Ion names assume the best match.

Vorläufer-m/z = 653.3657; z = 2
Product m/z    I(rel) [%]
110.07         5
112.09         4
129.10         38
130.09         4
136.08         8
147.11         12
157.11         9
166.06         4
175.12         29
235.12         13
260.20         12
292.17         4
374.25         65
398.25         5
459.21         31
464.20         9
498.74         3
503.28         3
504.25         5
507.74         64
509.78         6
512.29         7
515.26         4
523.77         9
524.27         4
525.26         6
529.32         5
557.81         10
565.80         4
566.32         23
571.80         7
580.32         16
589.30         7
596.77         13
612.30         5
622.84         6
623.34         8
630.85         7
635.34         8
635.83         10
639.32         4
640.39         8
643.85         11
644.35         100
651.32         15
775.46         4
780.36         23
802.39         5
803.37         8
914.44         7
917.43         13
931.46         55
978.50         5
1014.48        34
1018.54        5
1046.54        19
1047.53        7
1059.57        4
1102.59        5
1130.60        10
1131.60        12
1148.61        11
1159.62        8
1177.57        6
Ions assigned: 112.09 (imm(R-NH3)) | 129.10 (y1-H2O) | 130.09 (y1-NH3) | 136.08 (imm(Y)) | 147.11 (y1) | 260.20 (y2) | 398.25 (b3) | 503.28 (y4) | 509.78 (y8-H2O 2+) | 512.29 (b4) | 515.26 (b8-NH3 2+) | 523.77 (b8 2+) | 566.32 (y9-H2O 2+) | 571.80 (b9-NH3 2+) | 580.32 (b9 2+) | 640.39 (b5) | 1018.54 (y8-H2O) | 1046.54 (b8) | 1131.60 (y9-H2O) | 1159.62 (b9)
Best candidate: RLQNKYNELK [99%]
PTMs: none; Calculated monoisotopic mass: 1304.7201 Da; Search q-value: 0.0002; Observed mass: 1304.717 Da; Residues the ladder does not order: R1-Q3, N7-E8
Probable second peptide in the scan: KYPHEFSGGQR (2+), giving 175.12 (y1) | 292.17 (b2) | 504.25 (y5) | 651.32 (y6) | 780.36 (y7) | 802.39 (b6) | 1014.48 (y9)

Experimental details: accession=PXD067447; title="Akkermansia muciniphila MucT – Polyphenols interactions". The biological material was derived from Akkermansia muciniphila ATCC BAA-835. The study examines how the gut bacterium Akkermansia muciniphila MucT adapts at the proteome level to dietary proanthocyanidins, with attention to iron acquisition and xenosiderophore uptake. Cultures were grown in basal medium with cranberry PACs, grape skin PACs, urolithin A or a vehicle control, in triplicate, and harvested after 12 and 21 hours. Sample conditions: strain: MucT (ATCC BAA-835); material: cells; medium: basal medium; treatment: vehicle control; time: 12 h. For digestion, trypsin was used. Measured on Orbitrap Exploris 480 (HCD).